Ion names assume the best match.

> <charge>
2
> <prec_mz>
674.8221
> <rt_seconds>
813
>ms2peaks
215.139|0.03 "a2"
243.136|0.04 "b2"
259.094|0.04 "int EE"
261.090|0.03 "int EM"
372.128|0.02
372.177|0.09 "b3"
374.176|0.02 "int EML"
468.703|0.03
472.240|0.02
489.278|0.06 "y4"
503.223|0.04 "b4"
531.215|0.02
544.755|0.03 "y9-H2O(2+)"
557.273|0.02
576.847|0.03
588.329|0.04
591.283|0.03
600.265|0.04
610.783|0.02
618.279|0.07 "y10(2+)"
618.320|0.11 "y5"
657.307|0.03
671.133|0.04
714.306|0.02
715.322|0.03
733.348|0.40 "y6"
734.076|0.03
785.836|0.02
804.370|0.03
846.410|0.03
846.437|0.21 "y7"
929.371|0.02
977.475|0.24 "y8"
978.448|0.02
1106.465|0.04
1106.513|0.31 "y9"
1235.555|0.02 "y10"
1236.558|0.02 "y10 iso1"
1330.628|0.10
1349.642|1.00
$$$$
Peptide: LEEMLDEAKDR
Conf.: firm
Other candidates: -
Modifications: none
Elemental formula: C55H93N15O22S
Precursor mass error: -3.2 ppm
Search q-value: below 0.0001
From protein: Uncharacterized protein (Amuc_0513, B2UNY1)
Residues: 276-286
Taxon: Akkermansia muciniphila
Residues the ladder does not order: A8-R11

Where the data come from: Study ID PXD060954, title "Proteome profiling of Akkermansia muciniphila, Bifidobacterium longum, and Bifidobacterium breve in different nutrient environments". The origin of the sample is Akkermansia muciniphila ATCC BAA-835. Cell pellets lysed in 8 M urea, reduced, FASP alkylation and trypsin digestion, C18 ZipTip desalting; nanoElute C18 (25 cm Aurora) separation on a timsTOF Pro in positive DDA-PASEF mode; spectral counting (NSAF) quantification. Sample conditions: strain: ATCC BAA-835; treatment: monoculture; medium: BHI base medium; material: cell pellet; time: 24 h. The digest was prepared with trypsin. Data acquired on timsTOF Pro.